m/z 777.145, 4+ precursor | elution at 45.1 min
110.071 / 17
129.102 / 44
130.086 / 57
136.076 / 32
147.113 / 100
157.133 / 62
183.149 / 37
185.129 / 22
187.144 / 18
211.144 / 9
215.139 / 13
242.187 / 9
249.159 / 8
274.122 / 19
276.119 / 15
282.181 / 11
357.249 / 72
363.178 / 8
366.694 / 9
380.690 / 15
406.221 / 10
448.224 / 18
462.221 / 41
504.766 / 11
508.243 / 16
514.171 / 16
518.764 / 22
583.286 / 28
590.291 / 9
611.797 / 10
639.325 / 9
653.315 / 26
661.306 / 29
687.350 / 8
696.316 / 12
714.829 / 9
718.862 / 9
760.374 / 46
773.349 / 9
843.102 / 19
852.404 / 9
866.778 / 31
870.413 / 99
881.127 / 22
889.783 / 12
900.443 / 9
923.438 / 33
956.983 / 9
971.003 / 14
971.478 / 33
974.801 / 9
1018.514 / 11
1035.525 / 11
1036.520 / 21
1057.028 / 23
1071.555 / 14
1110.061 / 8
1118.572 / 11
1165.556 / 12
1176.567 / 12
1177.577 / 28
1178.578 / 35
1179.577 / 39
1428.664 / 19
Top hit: ALSDHHVYLEGTLLKPNM(ox)VTPGHAC(triox)PIK
Chance of being right: 85%
Not ruled out: ALSDHHVYLEGTLLKP(ox)NMVTPGHAC(triox)PIK (prob. 5%)
These differ only in where the modification sits.
Mods: oxidation on M18 and trioxidation on C25 | Molecular formula: C136H217N37O42S2 | Monoisotopic mass: 3104.5423 Da | Bonds covered: 15 of 27 | Precursor neutral mass: 3104.551 Da | Residues whose order the peaks leave open: A1-L2, S3-H6, T12-L13, L14-K15, P16-M18, V19-T20, P21-H23, P26-I27
Matched peaks (first sequence): 110.071 immonium H, 129.102 y1-H2O, 130.086 y1-NH3, 136.076 immonium Y, 147.113 y1, 157.133 a2, 183.149 int PI-CO, 185.129 b2, 187.144 int TL-CO, 211.144 int PI, 215.139 int TL, 242.187 y2-H2O, 357.249 y3, 363.178 int PGHA, 380.690 b7^2, 462.221 b8^2, 508.243 y4, 514.171 int PGHAC(triox), 518.764 b9^2, 583.286 b10^2, 611.797 b11^2, 653.315 b12-H2O^2, 661.306 b6, 714.829 y13^2, 718.862 b13^2, 760.374 b7, 843.102 b23^3, 866.778 b24^3, 870.413 y8, 923.438 b8, 971.003 y18^2, 1018.514 b18^2, 1035.525 y19^2, 1036.520 b9, 1110.061 b20-NH3^2, 1118.572 b20^2, 1165.556 b10, 1428.664 y13

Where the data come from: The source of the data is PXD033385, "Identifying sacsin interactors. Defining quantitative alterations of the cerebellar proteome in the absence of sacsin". Organisms in this study: Homo sapiens and Mus musculus. Experimental condition: strain: C57BL/6; material: cerebellum; genotype: Sacs knockout; extract: whole tissue lysate (8 M urea); method: Orbitrap Exploris 480. Digestion was done with trypsin. Method used for fragmentation: HCD.